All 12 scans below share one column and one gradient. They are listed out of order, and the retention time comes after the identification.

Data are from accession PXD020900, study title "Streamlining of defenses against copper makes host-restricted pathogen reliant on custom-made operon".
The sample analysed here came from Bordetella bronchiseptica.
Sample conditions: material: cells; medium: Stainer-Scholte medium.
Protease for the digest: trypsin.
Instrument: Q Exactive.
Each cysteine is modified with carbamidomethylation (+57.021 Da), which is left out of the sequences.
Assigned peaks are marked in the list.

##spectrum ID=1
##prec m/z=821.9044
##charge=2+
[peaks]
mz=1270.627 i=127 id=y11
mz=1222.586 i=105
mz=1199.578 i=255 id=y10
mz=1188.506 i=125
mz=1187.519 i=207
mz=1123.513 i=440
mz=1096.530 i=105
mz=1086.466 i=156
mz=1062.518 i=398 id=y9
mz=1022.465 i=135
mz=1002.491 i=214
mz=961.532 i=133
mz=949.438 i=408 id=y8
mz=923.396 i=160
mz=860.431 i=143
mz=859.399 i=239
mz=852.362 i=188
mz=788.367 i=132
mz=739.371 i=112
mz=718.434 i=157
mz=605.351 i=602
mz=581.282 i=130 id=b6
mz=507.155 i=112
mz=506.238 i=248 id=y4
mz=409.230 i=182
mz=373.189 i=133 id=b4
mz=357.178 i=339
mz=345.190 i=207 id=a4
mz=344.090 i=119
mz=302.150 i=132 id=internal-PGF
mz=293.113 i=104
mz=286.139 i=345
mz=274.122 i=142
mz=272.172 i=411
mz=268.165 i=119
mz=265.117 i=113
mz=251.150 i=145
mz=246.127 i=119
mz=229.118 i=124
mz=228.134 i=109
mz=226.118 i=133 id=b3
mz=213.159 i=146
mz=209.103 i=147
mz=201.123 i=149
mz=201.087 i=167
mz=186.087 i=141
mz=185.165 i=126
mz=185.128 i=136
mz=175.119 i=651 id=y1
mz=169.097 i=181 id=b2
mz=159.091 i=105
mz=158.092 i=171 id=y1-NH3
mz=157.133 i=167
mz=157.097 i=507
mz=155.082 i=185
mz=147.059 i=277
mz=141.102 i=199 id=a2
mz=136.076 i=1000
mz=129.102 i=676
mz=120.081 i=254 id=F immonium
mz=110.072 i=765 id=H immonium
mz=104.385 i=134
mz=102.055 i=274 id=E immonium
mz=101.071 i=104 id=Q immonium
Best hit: APGFAHLQSLDEMAR
Confidence: very strong
Not ruled out: none
tR = 145.1 min

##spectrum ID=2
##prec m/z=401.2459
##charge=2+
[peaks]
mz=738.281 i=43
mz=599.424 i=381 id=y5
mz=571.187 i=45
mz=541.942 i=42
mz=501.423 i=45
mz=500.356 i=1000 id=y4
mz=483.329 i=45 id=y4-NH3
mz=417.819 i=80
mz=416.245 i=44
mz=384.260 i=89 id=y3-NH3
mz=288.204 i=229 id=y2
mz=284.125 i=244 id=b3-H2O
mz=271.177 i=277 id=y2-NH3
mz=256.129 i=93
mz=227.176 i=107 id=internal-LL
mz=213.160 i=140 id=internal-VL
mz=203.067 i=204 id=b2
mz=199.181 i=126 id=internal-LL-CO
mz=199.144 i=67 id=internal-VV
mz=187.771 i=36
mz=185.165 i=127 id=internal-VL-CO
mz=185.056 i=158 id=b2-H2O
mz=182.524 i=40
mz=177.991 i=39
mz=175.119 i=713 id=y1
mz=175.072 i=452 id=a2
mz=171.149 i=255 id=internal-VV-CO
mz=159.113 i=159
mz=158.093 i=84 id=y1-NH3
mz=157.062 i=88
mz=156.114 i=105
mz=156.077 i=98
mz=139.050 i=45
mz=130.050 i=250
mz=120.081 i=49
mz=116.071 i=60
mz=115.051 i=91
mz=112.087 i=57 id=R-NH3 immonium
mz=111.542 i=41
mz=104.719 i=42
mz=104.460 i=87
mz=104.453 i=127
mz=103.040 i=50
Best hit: DSVVLLR
Confidence: very strong
Not ruled out: none
tR = 111.1 min

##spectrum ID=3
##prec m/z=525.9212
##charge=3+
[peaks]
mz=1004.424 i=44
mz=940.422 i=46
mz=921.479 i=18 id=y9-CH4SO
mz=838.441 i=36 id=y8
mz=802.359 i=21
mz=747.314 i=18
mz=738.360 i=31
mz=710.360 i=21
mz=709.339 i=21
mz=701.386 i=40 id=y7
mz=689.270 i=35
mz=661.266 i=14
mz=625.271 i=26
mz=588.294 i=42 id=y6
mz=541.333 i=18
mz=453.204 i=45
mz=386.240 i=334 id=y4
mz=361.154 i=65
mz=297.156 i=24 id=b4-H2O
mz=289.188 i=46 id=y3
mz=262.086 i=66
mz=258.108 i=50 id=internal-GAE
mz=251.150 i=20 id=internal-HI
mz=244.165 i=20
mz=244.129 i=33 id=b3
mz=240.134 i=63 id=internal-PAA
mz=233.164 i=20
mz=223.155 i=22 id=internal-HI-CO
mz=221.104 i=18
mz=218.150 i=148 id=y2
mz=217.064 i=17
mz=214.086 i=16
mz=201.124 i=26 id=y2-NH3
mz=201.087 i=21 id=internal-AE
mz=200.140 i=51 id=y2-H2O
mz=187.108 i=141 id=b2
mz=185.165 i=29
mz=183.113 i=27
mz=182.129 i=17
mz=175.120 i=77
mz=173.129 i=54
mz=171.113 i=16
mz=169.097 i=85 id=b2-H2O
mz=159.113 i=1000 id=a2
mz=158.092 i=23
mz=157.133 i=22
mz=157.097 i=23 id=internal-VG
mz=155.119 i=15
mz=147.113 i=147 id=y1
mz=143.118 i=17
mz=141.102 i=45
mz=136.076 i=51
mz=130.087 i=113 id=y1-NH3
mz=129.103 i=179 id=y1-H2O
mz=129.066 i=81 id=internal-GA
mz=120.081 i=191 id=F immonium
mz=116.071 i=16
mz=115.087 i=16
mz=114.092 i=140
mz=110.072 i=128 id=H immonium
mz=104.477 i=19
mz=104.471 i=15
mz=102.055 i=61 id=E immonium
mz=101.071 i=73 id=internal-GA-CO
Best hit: SVGAEFM[Oxidation]HISDPAAK
Confidence: very strong
Not ruled out: none
tR = 103.3 min

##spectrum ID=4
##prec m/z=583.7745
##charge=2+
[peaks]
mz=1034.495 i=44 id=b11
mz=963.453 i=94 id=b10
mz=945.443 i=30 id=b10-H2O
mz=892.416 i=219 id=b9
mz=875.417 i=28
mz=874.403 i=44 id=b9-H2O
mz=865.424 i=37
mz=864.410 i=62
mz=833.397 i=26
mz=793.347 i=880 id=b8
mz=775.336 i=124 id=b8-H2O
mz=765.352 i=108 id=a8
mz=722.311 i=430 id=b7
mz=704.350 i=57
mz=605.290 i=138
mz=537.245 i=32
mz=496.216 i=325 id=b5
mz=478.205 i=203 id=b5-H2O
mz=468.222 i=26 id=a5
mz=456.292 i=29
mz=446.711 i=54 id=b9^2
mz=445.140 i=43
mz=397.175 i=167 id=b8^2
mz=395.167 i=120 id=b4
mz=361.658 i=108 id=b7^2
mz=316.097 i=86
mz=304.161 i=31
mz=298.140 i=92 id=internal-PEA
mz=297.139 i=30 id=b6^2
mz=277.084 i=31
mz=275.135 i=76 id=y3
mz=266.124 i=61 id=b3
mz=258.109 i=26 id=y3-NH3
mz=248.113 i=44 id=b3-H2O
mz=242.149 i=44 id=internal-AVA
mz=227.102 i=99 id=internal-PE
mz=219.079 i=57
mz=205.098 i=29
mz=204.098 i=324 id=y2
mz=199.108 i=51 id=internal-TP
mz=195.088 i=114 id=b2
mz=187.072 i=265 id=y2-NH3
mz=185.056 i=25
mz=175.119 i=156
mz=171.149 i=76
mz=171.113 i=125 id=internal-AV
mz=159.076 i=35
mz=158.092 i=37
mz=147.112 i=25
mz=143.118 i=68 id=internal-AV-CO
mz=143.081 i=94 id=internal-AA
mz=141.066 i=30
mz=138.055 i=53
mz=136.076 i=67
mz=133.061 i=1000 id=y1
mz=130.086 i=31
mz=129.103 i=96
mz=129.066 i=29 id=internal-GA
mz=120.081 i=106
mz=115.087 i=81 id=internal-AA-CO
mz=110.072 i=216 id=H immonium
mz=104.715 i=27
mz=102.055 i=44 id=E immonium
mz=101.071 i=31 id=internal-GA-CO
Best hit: HGAETPEAVAAN
Confidence: very strong
Not ruled out: none
tR = 50.2 min

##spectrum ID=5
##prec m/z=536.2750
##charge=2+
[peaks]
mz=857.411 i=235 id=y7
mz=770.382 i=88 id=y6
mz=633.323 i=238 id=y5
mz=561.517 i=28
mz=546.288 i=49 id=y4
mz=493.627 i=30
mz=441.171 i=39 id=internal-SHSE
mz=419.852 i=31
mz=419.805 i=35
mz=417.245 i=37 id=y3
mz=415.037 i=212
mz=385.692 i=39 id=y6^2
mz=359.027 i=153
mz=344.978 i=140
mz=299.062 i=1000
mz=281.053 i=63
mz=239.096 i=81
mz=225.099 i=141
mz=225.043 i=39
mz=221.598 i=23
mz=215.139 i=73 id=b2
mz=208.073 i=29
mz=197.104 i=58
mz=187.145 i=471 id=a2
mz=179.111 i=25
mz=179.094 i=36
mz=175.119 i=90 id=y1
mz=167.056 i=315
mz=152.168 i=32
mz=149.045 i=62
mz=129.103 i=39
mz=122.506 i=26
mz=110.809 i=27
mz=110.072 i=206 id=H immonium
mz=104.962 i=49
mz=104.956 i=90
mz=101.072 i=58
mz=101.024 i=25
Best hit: TLSHSELER
Confidence: very strong
Not ruled out: none
tR = 28.6 min

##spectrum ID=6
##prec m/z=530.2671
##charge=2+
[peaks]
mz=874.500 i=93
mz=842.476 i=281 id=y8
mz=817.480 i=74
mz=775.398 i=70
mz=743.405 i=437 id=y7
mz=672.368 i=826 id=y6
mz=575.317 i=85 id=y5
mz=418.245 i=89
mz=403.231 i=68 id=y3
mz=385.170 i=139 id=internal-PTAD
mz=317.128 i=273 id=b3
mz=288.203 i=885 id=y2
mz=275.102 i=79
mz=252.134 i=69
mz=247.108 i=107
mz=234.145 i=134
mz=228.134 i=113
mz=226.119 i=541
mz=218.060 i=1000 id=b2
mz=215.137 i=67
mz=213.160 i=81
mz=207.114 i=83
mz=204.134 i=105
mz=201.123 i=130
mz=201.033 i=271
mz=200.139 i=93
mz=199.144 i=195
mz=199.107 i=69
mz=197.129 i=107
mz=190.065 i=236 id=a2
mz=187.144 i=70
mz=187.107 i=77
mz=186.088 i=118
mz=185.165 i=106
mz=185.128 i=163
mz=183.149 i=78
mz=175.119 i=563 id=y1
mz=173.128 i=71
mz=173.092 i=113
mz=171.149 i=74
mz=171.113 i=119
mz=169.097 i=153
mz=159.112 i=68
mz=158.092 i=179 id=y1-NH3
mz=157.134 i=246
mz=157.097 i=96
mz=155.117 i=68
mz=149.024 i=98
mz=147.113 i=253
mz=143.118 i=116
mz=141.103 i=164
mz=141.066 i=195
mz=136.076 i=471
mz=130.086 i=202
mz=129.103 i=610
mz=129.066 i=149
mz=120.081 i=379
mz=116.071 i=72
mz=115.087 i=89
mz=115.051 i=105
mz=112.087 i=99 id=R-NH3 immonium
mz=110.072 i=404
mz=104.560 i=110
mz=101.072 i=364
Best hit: GCVAPTADLR
Confidence: very strong
Not ruled out: none
tR = 77.3 min

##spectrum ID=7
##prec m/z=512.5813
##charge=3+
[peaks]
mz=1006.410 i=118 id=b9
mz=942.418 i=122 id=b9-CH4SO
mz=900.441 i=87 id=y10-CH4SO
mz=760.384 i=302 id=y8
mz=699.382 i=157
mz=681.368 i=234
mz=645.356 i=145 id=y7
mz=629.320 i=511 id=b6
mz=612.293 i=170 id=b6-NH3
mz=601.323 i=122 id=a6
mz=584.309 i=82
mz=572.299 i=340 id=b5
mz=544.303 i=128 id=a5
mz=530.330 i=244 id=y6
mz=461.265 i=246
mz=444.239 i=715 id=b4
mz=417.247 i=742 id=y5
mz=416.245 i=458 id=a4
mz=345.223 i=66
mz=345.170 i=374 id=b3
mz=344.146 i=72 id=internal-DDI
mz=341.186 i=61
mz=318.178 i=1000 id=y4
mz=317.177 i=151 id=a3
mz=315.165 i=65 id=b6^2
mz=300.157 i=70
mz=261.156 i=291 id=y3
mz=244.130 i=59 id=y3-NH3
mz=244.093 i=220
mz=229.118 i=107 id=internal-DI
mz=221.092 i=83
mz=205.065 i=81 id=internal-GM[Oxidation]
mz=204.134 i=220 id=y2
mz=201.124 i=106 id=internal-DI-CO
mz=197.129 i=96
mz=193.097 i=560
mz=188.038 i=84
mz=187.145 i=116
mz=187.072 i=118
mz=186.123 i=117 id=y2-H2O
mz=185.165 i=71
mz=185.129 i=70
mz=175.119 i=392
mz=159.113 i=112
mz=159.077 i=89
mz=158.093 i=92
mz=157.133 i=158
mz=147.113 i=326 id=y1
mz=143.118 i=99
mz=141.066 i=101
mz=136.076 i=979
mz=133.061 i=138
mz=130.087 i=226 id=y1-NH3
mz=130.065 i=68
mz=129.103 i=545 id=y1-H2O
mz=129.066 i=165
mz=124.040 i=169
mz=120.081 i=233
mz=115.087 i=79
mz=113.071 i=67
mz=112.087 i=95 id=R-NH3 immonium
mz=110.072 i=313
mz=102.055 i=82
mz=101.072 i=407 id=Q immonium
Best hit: RGMVQGM[Oxidation]DDIVGGGK
Confidence: very strong
Not ruled out: none
tR = 68.0 min

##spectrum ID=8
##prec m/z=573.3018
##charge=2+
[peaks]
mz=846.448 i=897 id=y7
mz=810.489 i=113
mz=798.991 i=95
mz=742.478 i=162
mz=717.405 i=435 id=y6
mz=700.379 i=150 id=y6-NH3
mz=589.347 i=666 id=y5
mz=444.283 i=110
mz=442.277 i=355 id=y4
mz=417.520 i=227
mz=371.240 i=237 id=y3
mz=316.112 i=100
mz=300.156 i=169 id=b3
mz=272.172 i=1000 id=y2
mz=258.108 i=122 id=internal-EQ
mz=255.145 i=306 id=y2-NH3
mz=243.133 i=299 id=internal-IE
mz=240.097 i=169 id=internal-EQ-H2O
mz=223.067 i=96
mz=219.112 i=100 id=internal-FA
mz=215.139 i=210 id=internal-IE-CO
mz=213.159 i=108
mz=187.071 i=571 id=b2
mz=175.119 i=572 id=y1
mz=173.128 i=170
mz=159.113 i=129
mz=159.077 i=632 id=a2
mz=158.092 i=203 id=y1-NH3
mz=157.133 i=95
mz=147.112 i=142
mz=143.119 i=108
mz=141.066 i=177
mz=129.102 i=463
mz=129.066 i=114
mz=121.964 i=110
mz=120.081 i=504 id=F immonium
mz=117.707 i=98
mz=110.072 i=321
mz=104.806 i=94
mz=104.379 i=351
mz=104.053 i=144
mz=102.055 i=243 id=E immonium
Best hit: DAIEQFAVPR
Confidence: very strong
Not ruled out: none
tR = 150.7 min

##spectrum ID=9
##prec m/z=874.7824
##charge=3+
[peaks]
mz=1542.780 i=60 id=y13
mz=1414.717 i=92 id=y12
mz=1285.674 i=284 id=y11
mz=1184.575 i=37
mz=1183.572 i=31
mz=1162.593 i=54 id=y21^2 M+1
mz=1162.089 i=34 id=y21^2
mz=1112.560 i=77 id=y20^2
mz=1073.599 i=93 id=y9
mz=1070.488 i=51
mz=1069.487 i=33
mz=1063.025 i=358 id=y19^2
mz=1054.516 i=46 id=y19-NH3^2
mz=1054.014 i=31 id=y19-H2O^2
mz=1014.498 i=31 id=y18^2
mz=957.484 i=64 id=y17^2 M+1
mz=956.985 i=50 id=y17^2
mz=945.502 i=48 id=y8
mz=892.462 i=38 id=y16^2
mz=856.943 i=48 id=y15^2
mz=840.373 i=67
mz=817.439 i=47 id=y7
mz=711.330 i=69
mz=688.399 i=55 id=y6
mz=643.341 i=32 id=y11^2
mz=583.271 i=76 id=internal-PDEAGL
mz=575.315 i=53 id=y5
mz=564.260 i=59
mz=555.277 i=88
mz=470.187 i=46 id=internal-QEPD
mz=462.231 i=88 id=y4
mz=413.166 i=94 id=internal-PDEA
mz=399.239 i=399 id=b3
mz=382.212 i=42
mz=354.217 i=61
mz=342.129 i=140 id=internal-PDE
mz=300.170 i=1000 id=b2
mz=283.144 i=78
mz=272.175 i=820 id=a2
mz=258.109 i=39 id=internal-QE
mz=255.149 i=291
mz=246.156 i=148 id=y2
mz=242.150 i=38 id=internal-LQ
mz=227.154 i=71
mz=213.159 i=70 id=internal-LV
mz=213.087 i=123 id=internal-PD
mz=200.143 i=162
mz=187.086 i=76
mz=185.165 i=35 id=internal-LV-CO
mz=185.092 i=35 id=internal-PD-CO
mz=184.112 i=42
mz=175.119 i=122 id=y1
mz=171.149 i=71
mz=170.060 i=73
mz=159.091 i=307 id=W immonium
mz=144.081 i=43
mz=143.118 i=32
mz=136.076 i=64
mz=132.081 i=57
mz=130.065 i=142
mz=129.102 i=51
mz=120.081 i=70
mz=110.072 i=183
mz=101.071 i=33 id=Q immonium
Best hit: WLVVPDEAGLQEPDKQELLSEAR
Confidence: very strong
Not ruled out: none
tR = 186.2 min

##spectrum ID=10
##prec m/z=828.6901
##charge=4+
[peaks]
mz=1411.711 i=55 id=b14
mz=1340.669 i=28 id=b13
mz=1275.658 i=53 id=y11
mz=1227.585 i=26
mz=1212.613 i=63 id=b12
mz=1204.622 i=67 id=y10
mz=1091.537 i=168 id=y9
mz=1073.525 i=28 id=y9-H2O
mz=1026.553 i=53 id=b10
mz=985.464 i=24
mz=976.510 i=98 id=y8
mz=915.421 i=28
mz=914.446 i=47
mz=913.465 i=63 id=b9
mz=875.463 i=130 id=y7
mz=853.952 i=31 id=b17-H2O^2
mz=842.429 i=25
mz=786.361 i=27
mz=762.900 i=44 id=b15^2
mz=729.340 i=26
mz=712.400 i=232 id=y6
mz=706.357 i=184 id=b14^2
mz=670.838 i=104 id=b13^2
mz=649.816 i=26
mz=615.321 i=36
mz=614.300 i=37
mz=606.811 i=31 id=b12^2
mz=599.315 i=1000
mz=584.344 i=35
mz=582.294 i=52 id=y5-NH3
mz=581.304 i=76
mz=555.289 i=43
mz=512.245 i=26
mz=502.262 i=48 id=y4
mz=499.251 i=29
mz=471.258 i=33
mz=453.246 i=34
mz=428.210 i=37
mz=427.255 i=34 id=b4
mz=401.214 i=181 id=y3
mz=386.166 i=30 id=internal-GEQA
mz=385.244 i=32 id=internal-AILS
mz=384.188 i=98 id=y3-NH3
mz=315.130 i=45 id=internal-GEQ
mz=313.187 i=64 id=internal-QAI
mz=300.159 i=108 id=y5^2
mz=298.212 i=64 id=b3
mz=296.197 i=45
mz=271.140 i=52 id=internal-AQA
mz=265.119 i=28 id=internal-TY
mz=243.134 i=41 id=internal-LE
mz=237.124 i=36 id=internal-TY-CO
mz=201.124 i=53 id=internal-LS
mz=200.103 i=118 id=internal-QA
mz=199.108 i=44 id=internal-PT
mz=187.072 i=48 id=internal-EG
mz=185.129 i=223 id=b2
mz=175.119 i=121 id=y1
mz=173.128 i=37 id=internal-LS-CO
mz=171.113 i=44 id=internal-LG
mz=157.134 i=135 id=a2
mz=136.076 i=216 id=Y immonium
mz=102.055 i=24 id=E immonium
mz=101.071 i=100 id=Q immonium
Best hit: LALEGDKGELGEQAILSLAQALDTYIPTPER
Confidence: very strong
Not ruled out: none
tR = 189.2 min

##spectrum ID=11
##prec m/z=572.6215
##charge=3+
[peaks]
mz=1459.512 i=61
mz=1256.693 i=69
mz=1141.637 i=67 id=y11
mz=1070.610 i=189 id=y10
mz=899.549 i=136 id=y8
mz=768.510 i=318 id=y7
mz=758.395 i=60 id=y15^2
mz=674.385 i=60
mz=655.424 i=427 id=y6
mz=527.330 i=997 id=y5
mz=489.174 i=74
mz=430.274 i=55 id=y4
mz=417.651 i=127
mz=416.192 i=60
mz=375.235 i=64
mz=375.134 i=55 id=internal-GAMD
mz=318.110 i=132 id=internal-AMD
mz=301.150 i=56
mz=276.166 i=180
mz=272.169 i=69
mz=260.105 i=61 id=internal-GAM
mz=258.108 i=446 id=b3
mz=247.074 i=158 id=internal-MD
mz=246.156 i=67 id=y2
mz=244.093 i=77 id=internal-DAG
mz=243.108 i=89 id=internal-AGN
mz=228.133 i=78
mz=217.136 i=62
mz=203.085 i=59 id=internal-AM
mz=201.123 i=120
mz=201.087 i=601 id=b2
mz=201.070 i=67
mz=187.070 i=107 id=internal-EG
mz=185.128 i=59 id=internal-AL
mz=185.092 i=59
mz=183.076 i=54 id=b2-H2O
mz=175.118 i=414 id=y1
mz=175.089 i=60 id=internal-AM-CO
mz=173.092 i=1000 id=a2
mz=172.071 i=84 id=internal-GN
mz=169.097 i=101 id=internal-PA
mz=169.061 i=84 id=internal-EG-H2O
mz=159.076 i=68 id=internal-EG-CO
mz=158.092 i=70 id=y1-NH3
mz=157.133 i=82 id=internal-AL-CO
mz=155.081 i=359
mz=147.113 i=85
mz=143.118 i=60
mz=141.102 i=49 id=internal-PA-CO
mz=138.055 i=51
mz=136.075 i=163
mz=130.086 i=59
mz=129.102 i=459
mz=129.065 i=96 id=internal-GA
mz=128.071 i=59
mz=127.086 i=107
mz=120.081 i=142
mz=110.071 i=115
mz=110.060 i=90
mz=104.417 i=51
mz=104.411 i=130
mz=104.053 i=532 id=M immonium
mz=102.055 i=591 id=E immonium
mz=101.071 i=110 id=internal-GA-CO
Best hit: AEGAMDAGNMLKPALAR
Confidence: very strong
Not ruled out: none
tR = 136.5 min

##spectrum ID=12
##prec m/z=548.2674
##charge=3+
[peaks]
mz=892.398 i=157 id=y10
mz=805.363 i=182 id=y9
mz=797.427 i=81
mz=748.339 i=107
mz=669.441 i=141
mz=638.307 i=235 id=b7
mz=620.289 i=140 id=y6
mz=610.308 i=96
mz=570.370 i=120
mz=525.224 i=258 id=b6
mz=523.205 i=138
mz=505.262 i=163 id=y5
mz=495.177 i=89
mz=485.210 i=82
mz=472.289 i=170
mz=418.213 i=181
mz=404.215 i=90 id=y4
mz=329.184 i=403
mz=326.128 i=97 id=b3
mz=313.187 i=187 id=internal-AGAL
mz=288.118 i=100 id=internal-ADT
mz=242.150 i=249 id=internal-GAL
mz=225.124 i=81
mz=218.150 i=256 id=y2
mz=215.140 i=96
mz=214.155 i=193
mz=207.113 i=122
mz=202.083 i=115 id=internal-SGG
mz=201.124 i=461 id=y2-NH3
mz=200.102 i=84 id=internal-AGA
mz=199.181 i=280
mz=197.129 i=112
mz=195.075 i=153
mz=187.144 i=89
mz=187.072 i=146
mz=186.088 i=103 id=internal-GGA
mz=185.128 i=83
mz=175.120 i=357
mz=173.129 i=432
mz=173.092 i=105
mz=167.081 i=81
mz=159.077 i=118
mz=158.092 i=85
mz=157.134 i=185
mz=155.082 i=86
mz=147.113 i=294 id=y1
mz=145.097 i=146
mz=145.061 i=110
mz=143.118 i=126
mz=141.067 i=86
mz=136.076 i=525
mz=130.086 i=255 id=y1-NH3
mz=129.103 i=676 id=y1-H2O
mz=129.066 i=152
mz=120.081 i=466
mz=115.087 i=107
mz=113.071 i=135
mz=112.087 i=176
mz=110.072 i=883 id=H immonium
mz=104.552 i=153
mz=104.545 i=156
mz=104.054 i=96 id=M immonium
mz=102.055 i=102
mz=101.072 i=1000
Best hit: MGHAGALISGGADTADAK
Confidence: very strong
Not ruled out: none
tR = 76.3 min